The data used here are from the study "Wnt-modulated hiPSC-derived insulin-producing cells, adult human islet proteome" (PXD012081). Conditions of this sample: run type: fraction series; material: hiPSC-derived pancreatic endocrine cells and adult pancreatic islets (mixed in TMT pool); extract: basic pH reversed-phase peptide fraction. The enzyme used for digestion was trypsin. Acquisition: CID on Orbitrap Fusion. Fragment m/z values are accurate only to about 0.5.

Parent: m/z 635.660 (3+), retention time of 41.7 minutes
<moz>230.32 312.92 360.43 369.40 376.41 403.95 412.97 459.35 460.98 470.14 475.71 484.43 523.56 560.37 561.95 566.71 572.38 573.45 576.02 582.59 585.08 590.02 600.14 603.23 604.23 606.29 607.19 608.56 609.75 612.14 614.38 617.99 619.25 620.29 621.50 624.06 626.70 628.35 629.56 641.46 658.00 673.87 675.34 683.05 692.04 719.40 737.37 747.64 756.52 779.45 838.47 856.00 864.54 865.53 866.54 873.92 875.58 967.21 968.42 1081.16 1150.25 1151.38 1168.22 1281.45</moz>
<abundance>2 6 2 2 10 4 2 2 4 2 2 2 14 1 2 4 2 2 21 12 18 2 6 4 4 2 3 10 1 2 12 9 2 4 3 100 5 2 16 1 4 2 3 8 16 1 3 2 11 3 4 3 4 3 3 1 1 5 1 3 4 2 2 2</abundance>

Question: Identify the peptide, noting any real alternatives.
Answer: (tmt)-TQTDYENSLTM(ox)K(tmt) 0.99

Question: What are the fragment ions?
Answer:
624.06 y3
576.02 b8-H2O(2+)
585.08 b8(2+)
692.04 b10(2+)
523.56 y2
756.52 b11-H2O(2+)
376.41 y1
683.05 b10-H2O(2+)
312.92 y3(2+)
838.47 b5
460.98 y6-H2O(2+)
675.34 b4
737.37 y4
484.43 b6(2+)
470.14 y6(2+)

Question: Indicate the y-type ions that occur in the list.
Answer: y1, y2, y3, y4 and y6.

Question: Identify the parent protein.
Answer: Anoctamin-6 (ANO6, Q4KMQ2), residues 542 to 553.